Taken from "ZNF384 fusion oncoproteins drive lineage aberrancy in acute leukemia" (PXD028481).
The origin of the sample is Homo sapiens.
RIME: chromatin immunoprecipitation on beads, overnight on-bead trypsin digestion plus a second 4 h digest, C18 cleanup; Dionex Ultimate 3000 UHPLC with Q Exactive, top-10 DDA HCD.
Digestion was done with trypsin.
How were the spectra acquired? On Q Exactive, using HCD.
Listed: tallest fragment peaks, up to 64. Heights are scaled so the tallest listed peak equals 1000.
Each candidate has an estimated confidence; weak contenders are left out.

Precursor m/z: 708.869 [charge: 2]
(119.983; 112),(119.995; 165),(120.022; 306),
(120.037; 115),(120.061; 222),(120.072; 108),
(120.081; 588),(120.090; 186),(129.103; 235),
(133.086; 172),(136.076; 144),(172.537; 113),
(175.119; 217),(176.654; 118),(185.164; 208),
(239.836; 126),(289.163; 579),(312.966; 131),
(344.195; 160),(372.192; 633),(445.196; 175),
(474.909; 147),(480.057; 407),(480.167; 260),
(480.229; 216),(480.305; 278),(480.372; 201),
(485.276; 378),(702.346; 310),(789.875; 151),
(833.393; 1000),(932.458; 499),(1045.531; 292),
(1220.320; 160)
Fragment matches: 175.119 y1; 289.163 y2; 702.346 y6; 833.393 y7; 932.458 y8; 1045.531 y9; 372.192 b3; 485.276 b4; 344.195 a3; 120.081 imm. F
First choice: [-17.0265]-QFILVMNALDNR (confidence 99%)
Modifications: cyclisation to pyroglutamate on the N-terminus | Monoisotopic mass: 1415.7231 Da | Taxon: Homo sapiens | Residues the ladder does not order: Q1-I3, N7-D10